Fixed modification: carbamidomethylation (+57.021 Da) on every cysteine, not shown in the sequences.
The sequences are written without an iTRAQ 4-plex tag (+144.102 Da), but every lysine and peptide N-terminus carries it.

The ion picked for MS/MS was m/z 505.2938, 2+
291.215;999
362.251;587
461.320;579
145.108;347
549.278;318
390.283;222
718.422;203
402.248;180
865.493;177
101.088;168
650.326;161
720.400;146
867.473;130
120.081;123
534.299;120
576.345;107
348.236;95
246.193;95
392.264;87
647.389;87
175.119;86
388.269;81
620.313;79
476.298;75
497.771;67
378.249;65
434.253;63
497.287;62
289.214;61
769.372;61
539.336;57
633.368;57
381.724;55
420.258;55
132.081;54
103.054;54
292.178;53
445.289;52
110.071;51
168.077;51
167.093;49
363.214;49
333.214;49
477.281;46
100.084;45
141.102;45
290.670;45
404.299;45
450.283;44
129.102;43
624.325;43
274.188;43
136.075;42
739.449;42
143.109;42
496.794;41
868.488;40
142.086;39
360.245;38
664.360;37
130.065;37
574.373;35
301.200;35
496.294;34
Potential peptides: {"FAADAVK": 0.90}
Modified residues: only the fixed ones; Calculated monoisotopic mass: 1008.5848 Da; Precursor mass error: -11.6 ppm; Share of listed intensity explained: 47%; Backbone bonds with an ion: 6 of 6; Protein match: Transaldolase (TALDO1, P37837); Protein positions: 315-321; Organism: Homo sapiens; Neutral mass: 1008.573 Da; Order taken from the database: none
Marked peaks: immonium F (120.08), intact tag (145.11), y1-NH3 (274.19), y1 (291.22), b1 (292.18), b2 (363.21), y2 (390.28), b3 (434.25), y3 (461.32), p-H2O++ (496.29), p-H2O++ isotope (496.79), b4 (549.28), y4 (576.35), b5 (620.31), y5 (647.39), y6 (718.42)

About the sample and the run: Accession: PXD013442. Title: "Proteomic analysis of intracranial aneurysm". organism=Homo sapiens. Experimental condition: material: brain vessel tissue; groups in itraq mix: control and three intracranial aneurysm subgroups (pooled). The digestion used trypsin. Acquisition details: instrument LTQ Orbitrap, fragmentation HCD.